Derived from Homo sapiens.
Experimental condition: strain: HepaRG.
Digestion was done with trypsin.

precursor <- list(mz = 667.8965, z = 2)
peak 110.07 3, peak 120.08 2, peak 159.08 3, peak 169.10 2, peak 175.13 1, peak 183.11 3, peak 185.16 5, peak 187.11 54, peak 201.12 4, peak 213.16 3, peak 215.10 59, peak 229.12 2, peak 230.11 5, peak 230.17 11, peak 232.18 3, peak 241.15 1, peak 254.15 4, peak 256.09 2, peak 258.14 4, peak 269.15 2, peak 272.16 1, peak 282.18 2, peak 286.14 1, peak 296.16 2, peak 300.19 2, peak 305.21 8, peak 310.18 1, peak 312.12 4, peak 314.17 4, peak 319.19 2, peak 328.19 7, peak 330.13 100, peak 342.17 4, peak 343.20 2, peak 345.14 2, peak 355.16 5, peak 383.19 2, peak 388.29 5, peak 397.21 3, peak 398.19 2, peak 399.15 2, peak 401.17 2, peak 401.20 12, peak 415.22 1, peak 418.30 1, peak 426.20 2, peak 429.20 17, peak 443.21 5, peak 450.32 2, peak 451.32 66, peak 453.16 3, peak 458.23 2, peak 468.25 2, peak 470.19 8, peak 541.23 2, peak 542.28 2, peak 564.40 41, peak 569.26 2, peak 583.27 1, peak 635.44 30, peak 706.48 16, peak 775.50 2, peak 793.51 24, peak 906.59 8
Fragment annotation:
  451.32 y1
  564.40 y2
  635.44 y3
  706.48 y4
  793.51 y5
  906.59 y6
  215.10 b2
  330.13 b3
  429.20 b4
  542.28 b5
  775.50 y5-H2O
  312.12 b3-H2O
  187.11 a2
  401.20 a4
  159.08 internal-SA
  183.11 internal-LS-H2O
  185.16 internal-VL-CO
  201.12 internal-LS
  213.16 internal-VL
  230.11 internal-SAA
  254.15 internal-LSA-H2O
  272.16 internal-LSA
  282.18 internal-VLS-H2O
  300.19 internal-VLS
  314.17 internal-VDV
  328.19 internal-DVL
  343.20 internal-LSAA
  415.22 internal-DVLS
  305.21 cleaved tag
Proposed sequence: DVDVLSAALK[TMTpro]
Confidence: 99%
Alternatives: -
Calculated mass: 1333.7778 Da; Error: +0.5 ppm; Matched intensity: 84%; Protein: Mitochondrial potassium channel (CCDC51, Q96ER9); Residues: 295-304; Taxon: Homo sapiens